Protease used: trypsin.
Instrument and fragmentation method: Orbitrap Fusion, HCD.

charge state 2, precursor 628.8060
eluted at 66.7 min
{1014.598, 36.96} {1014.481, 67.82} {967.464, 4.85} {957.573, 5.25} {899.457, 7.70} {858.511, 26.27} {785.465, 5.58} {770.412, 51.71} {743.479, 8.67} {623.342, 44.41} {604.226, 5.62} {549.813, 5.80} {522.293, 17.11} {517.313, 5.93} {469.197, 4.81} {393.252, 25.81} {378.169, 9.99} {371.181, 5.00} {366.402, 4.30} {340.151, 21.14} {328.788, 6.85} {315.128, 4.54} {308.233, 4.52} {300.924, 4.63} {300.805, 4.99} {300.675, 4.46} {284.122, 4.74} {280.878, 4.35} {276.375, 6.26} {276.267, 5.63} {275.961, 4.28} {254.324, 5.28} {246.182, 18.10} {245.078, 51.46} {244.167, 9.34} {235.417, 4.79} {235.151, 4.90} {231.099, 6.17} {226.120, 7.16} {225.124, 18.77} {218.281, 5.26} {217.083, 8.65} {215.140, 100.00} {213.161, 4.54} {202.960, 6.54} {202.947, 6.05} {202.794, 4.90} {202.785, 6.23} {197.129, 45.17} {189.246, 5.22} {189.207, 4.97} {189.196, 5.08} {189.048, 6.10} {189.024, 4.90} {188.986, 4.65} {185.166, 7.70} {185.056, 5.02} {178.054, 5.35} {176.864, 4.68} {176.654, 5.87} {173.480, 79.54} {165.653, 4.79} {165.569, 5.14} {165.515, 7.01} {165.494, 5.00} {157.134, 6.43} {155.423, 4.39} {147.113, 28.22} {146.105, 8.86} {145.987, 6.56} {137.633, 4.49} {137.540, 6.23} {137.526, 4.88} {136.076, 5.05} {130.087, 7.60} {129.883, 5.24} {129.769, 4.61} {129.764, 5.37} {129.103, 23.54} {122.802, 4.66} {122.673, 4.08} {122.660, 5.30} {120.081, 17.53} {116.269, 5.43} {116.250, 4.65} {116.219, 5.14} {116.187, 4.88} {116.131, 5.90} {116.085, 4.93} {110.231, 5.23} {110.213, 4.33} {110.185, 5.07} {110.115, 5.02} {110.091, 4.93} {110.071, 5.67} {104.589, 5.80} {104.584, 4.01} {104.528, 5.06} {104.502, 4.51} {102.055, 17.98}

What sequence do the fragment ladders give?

Precursor record: m/z 628.8060 | charge 2+ | neutral mass 1255.597 Da.

The y-ion series, read from the C-terminus, with a start of 19.018 (water plus a proton):
y1 147.113: +128.095 = K
y2 246.182: +99.069 = V
y3 393.252: +147.070 = F
y4 522.293: +129.041 = E
y5 623.342: +101.049 = T
y6 770.412: +147.070 = F
y7 899.457: +129.045 = E
y8 1014.481: +115.024 = D
MH+ exceeds the last y ion by 242.12, corresponding to a gap (could be E + L/I, or K + N, in either order)

Combined: [242.12 Da]DEFTEFVK. These steps give only the mass of each gap.

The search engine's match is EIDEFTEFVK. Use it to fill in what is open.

EI accounts for the 242.12 gap (calc. 242.127).
Total: 1255.597 Da calculated, 1255.597 Da from the precursor.

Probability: 99%
Fragment assignments: 147.113 y1+; 246.182 y2+; 393.252 y3+; 522.293 y4+; 623.342 y5+; 770.412 y6+; 899.457 y7+; 1014.481 y8+; 129.103 y1-H2O+; 130.087 y1-NH3+; 225.124 b2-H2O+; 340.151 b3-H2O+; 469.197 b4-H2O+; 102.055 a1+; 215.140 a2+; 378.169 int(EFT); 120.081 immonium F
Probable co-eluting peptide: DKGVDLIVVGSR, 2+, precursor 629.36. Ions: 517.313 y5+; 743.479 y7+; 858.511 y8+; 957.573 y9+; 1014.598 y10+